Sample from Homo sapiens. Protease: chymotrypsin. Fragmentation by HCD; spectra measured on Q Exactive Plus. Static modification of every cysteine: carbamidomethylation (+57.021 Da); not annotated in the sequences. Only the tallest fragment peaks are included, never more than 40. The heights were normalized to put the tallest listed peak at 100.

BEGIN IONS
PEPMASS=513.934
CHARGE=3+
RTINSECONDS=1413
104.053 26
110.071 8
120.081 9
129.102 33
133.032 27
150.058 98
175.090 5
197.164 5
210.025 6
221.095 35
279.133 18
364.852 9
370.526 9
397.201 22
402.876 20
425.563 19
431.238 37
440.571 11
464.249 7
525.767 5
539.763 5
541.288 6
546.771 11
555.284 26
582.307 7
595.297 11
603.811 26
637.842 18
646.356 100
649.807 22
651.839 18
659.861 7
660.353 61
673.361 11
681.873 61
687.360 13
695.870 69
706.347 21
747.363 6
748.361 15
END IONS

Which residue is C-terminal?
Methionine, i.e. M.

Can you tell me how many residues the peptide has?
Number of residues: 12.

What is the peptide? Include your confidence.
1) KLHERRCEPIAM 0.99

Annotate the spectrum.
y1 150.058
y2 221.095
y10++ 649.807
y11++ 706.347
b8++ 555.284
b9++ 603.811
b10++ 660.353
b11++ 695.870
b8-NH3++ 546.771
b9-NH3++ 595.297
b10-NH3++ 651.839
b11-NH3++ 687.360
M immonium 104.053
H immonium 110.071

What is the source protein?
Coronin-1A (CORO1A, P31146), residues 339 to 350.

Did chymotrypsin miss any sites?
Number missed: 1, directly after L2.

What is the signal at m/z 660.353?
At m/z 660.353 the ion is b10++, which denotes the first 10 residues (KLHERRCEPI), charge 2+.